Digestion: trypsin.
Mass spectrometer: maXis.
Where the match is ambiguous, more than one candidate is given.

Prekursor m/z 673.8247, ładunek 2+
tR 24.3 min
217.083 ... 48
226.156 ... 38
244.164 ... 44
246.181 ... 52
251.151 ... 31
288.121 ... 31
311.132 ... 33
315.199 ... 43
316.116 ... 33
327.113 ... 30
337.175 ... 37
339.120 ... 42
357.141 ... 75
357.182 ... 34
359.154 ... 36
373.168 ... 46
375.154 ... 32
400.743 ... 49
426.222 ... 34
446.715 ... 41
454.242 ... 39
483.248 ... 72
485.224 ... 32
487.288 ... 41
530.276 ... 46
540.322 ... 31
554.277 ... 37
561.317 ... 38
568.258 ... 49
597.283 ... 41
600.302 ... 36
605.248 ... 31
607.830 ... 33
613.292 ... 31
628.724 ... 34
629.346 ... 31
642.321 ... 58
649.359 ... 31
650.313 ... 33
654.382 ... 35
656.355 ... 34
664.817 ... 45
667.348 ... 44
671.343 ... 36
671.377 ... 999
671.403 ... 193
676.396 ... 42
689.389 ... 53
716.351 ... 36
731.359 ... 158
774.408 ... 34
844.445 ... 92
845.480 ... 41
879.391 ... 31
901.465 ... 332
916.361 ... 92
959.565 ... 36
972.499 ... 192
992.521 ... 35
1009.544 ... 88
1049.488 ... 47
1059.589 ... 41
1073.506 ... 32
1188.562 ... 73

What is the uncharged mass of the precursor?
Take the m/z, subtract 1.00728, multiply what remains by 2, and you get 1345.635 Da.

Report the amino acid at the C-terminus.
Lysine (K)

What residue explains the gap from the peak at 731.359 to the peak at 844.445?
Observed difference: 113.086. Matching residue: leucine or isoleucine (L/I). Residue mass: 113.084.

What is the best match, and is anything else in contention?
* SASEAGLDETAAPK, very strong

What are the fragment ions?
226.156 y2-H2O; 244.164 y2; 288.121 internal-ASE; 315.199 y3; 357.141 b4-H2O; 357.182 y7-H2O^2; 359.154 internal-ASEA; 375.154 b4; 487.288 y5; 664.817 precursor-H2O^2; 731.359 y7; 844.445 y8; 901.465 y9; 972.499 y10; 1188.562 y12

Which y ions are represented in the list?
y2, y3, y5, y7, y8, y9, y10 and y12.

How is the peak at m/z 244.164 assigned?
m/z 244.164 is labelled y2, which refers to the last 2 residues (PK), charge 1+.